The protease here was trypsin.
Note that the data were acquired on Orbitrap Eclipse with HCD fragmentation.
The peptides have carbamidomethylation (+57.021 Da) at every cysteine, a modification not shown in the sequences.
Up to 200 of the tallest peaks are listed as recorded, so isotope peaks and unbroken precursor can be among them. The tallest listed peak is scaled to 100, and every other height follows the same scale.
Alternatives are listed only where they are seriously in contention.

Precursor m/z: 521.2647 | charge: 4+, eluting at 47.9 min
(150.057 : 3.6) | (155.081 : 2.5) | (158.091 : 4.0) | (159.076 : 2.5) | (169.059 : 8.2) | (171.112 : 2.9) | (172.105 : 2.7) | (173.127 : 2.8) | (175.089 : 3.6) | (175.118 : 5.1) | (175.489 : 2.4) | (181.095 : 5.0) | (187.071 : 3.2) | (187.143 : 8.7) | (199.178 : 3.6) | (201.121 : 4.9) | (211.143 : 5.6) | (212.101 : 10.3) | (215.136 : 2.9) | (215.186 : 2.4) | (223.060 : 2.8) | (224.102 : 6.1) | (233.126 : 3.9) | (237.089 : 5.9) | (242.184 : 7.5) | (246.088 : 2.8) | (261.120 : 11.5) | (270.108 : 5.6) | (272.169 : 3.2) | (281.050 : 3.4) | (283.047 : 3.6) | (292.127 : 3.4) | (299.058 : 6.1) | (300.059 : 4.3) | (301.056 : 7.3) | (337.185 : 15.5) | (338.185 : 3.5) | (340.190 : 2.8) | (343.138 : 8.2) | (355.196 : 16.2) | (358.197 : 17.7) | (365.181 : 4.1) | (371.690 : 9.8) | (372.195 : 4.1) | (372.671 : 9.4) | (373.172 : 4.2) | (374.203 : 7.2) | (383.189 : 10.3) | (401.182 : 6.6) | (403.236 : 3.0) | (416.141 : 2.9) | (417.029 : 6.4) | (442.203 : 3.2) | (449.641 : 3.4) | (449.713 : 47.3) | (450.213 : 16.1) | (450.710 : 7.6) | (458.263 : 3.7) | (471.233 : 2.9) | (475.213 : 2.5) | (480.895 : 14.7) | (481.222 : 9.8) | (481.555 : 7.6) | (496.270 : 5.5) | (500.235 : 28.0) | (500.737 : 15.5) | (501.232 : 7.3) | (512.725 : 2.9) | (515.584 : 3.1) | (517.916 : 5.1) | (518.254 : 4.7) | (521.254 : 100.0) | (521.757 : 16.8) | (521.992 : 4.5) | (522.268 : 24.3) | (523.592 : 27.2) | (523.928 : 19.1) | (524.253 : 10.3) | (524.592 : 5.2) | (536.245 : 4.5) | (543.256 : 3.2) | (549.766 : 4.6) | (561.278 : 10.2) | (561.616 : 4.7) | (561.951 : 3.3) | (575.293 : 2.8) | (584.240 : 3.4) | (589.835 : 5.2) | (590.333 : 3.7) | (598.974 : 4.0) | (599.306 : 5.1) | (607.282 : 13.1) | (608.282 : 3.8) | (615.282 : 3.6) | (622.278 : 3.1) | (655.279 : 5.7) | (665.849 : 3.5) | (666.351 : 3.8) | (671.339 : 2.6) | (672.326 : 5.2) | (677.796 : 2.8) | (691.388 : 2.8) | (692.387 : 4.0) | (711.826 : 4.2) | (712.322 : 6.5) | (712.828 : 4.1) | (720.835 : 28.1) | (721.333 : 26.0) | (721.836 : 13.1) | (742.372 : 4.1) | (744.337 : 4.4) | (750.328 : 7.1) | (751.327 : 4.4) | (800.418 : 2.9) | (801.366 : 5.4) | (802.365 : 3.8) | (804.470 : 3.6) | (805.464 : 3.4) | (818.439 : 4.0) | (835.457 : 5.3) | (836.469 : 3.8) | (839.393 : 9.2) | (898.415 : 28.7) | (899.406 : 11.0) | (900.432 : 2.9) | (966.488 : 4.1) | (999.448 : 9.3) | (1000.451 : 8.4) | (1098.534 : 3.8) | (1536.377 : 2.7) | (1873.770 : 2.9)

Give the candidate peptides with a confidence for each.
EGTLLKPNMVTPGHACTQK - very strong

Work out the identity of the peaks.
449.713 (y8(2+)); 898.415 (y8); 720.835 (y13(2+)); 500.235 (y9(2+)); 523.592 (y14(3+)); 721.333 (y13(2+)+i); 523.928 (y14(3+)+i); 355.196 (int VTPG); 450.213 (y8(2+)+i); 500.737 (y9(2+)+i); 480.895 (y13(3+)); 721.836 (y13(2+)+2i); 607.282 (y5); 212.101 (int PN); 383.189 (b4-H2O); 561.278 (y15(3+)); 372.671 (y6(2+)); 999.448 (y9); 187.143 (int TL-CO); 1000.451 (y9+i); 169.059 (b2-H2O); 242.184 (int LK); 401.182 (y7(2+)); 712.322 (y13-NH3(2+)); 270.108 (b3-H2O); 496.270 (b5-H2O); 801.366 (y7); 835.457 (b8-H2O); 672.326 (y12(2+)); 599.306 (y16(3+)+i); 201.121 (int VT); 561.616 (y15(3+)+i); 549.766 (y10(2+)); 536.245 (y4); 744.337 (y6); 373.172 (y6(2+)+i); 711.826 (y13-H2O(2+)); 712.828 (y13-NH3(2+)+i); 966.488 (b9-H2O); 598.974 (y16(3+)); 802.365 (y7+i); 608.282 (y5+i); 1098.534 (y10); 615.282 (y11(2+)); 561.951 (y15(3+)+2i); 543.256 (int PNMVT); 187.071 (b2); 215.136 (int TL); 471.233 (int KPNM); 246.088 (int NM); 173.127 (int VT-CO); 155.081 (int PG); 159.076 (a2)

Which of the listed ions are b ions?
b2.

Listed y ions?
y4, y5, y6, y7, y8, y9, y10, y11, y12, y13, y14, y15 and y16.

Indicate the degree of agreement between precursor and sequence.
Since the calculated m/z is 521.2672, the error works out to -4.8 ppm.

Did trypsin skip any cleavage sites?
Zero missed sites.